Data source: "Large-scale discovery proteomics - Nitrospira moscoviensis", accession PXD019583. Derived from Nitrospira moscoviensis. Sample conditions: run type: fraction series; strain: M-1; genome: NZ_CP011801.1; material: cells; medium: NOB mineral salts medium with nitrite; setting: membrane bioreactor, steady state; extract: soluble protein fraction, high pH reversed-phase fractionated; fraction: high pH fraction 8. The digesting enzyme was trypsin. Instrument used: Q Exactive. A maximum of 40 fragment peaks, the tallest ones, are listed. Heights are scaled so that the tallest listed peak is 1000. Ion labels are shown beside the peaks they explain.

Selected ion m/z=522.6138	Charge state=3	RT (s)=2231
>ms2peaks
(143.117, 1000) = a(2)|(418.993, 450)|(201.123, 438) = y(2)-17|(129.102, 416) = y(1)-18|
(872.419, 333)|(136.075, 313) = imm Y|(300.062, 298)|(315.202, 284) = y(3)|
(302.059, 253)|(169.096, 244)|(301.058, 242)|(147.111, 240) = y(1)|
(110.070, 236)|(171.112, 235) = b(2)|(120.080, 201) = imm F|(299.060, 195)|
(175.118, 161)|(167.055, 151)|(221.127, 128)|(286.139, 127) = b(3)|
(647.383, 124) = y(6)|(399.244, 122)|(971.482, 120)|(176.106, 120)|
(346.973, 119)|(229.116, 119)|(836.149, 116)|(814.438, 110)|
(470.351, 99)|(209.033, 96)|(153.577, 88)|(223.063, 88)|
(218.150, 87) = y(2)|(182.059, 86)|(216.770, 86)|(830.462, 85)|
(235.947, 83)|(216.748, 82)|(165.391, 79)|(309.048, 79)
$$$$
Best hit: GIDLYNDKFGKPAK [90%]
Mods: none
Monoisotopic mass: 1564.8249 Da
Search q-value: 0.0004
Protein: Putative octaheme cytochrome c (NITMOv2_1281, A0A0K2GA08)